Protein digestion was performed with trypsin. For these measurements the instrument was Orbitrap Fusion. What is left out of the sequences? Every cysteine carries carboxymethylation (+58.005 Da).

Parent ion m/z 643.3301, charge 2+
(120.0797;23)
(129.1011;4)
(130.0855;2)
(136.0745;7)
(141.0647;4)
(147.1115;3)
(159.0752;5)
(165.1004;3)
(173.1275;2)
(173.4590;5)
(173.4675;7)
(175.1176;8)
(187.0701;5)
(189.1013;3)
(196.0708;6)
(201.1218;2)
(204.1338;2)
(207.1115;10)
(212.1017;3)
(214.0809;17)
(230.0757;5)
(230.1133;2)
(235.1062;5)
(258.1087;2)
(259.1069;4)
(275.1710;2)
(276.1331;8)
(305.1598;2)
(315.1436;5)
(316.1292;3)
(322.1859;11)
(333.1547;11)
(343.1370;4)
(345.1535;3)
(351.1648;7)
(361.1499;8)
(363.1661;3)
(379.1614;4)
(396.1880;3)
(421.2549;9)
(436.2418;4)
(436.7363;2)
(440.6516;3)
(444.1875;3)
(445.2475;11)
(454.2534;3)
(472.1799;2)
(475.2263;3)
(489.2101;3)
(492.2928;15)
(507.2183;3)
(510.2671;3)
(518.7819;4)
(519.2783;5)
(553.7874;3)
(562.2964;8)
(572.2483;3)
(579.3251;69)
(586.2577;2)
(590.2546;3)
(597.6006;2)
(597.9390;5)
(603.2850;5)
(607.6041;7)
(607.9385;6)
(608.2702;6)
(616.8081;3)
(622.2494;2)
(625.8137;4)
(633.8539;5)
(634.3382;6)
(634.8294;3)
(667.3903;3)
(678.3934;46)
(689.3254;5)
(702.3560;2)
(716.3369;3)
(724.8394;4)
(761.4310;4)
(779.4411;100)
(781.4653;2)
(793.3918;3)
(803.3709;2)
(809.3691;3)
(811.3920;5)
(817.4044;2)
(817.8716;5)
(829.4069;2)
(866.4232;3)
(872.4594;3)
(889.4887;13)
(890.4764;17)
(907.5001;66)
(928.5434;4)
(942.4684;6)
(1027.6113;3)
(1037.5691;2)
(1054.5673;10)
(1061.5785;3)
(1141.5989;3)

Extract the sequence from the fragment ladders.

The precursor at m/z 643.3301 with charge 2+ has a neutral mass of 1284.646 Da.

y ions in order from the C-terminus, measured from water plus a proton (19.018):
y1 175.1176: +156.0998 = R
y2 322.1859: +147.0683 = F
y3 421.2549: +99.0690 = V
y4 492.2928: +71.0379 = A
y5 579.3251: +87.0323 = S
y6 678.3934: +99.0683 = V
y7 779.4411: +101.0477 = T
y8 907.5001: +128.0590 = Q
y9 1054.5673: +147.0672 = F
y10 1141.5989: +87.0316 = S
Beyond the last y ion, up to the whole peptide (MH+): 144.05 = a gap that fits G + S (order open)

b-ion ladder, read starting at the N-terminus, from a single proton (1.007):
b? 379.1614: +378.1541 = a gap, left open
b? 507.2183: +128.0569 = Q
b? 608.2702: +101.0519 = T

These steps get as far as {144.05}SFQTVSAVFR, leaving the gaps open.

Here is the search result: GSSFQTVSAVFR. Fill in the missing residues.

144.05: GS, 144.053 by calculation
The whole peptide comes to 1284.646 Da, against 1284.646 measured.

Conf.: 0.99
Ion assignments: {"Imm-F": 120.0797, "internal SA-H2O": 141.0647, "internal SA": 159.0752, "internal TV-CO": 173.1275, "y1": 175.1176, "internal TV": 201.1218, "internal SF-CO": 207.1115, "internal QT-H2O": 212.1017, "b3-H2O": 214.0809, "internal QT": 230.1133, "internal SF": 235.1062, "internal FQ": 276.1331, "y2-NH3": 305.1598, "y2": 322.1859, "internal SFQ-H2O": 345.1535, "a4": 351.1648, "b4-H2O": 361.1499, "internal SFQ": 363.1661, "b4": 379.1614, "y3": 421.2549, "y8-H2O++": 445.2475, "y8++": 454.2534, "b5-H2O": 489.2101, "y4": 492.2928, "b5": 507.2183, "y9-H2O++": 518.7819, "y9-NH3++": 519.2783, "y5-NH3": 562.2964, "y5": 579.3251, "b6-H2O": 590.2546, "b6": 608.2702, "y6": 678.3934, "b7-H2O": 689.3254, "y7-H2O": 761.4310, "y7": 779.4411, "y8-H2O": 889.4887, "y8-NH3": 890.4764, "y8": 907.5001, "y9": 1054.5673, "y10": 1141.5989}